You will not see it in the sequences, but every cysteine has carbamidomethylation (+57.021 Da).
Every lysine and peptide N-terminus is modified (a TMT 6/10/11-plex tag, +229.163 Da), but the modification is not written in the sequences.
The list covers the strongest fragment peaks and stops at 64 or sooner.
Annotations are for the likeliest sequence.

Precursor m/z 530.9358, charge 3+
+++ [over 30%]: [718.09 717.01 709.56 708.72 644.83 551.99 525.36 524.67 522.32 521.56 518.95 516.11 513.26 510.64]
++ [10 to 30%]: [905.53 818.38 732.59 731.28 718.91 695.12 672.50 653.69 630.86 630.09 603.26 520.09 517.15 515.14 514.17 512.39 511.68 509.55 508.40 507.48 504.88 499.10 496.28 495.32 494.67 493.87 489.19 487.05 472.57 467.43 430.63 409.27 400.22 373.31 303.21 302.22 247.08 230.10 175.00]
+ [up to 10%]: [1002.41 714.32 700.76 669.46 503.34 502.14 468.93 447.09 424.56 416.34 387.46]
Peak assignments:
175.00	y1
302.22	y4++
387.46	b5++
430.63	b6++
489.19	y3
494.67	b7++
510.64	y8++
515.14	b2
551.99	b8++
603.26	y4 or y10++
644.83	b9++
708.72	b10++
731.28	y5
818.38	y6
905.53	y7
First choice: REGNSSQNWQR (almost certain, 99%)
Formula: C62[13C]4H104N23[15N]O22 | Monoisotopic mass: 1589.7862 Da | Error: -0.4 ppm | Backbone bonds with an ion: 9 of 10 | Protein: Glucocorticoid receptor (NR3C1, P04150) | Species: Homo sapiens | Measured neutral mass: 1589.786 Da | Stretches of unproven order: R1-E2

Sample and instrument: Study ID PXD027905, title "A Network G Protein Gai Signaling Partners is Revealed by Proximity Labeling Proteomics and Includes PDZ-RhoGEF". The sample was sourced from Homo sapiens. The enzyme used for digestion was trypsin. Mass spectrometer: Orbitrap Fusion. Fragmentation method: CID. Fragments were measured at unit resolution, so match them within 0.5 m/z.